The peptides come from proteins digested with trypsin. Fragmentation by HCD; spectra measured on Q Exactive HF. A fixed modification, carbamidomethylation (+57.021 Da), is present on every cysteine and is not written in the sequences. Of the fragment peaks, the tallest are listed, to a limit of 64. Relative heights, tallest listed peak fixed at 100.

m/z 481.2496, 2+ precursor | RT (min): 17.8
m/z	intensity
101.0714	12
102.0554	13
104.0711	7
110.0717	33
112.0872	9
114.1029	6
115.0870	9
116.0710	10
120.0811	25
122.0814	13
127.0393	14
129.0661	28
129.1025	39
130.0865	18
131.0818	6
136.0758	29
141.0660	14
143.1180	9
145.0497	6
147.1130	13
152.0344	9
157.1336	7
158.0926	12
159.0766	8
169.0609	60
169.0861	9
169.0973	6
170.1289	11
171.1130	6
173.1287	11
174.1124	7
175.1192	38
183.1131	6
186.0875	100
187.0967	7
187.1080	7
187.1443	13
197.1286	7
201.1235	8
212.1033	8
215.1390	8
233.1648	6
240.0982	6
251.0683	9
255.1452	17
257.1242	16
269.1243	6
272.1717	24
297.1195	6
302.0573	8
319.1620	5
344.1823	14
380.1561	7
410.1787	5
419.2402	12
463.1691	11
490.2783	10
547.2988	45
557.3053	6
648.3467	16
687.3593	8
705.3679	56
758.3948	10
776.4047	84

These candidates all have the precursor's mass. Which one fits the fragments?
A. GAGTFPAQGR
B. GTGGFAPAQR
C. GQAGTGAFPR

Answer: C
Matched b and y ions stand at 4 for A, 2 for B and 10 for C.

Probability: 99%
Explained peaks:
101.0714  Q immonium
112.0872  R-NH3 immonium
120.0811  F immonium
129.0661  internal-AG
131.0818  internal-GT-CO
141.0660  internal-GT-H2O
158.0926  a2
159.0766  internal-GT
169.0609  b2-NH3
175.1192  y1
186.0875  b2
240.0982  b3-NH3
255.1452  y2-NH3
257.1242  b3
272.1717  y2
297.1195  b4-NH3
344.1823  y7-H2O²⁺
419.2402  y3
490.2783  y4
547.2988  y5
648.3467  y6
687.3593  y7-H2O
705.3679  y7
758.3948  y8-H2O
776.4047  y8